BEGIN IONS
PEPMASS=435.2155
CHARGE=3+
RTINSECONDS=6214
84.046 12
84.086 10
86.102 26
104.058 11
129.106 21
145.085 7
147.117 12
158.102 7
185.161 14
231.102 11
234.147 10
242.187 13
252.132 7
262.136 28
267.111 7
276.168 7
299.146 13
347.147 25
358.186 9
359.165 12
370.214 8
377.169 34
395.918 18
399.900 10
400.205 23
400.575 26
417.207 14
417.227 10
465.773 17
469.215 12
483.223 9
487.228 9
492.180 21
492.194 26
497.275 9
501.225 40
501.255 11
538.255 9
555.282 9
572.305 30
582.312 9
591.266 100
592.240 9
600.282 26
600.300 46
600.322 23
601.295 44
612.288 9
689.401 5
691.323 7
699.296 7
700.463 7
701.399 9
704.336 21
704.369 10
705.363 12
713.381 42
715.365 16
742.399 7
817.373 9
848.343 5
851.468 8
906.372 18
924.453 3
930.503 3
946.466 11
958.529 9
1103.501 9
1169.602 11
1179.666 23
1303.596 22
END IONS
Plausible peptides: {"[Carbamidomethyl]-KADEVIVDDDK": "unlikely, 30%", "KADE[Carbamidomethyl]VIVDDDK": "unlikely, 15%", "KAD[Carbamidomethyl]EVIVDDDK": "unlikely, 15%", "K[Carbamidomethyl]ADEVIVDDDK": "unlikely, 5%", "none of these": "unlikely, 35%"}
Too few site-determining ions to place the modification firmly.
Neutral mass: 1302.625 Da
Ions assigned, taking the likeliest candidate:
84.046  imm(E-H2O)
262.136  y2
377.169  y3
483.223  b4-H2O
492.194  y4
501.225  b4
572.305  a5
591.266  y5
600.300  b5
704.336  y6
713.381  b6

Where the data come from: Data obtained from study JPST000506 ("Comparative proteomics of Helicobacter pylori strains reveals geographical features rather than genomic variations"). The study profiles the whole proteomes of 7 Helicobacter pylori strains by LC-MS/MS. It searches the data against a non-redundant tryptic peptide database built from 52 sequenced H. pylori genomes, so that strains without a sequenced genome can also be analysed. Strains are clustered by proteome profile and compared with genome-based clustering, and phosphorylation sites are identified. Experimental condition: organism: Helicobacter pylori. Protease for the digest: trypsin.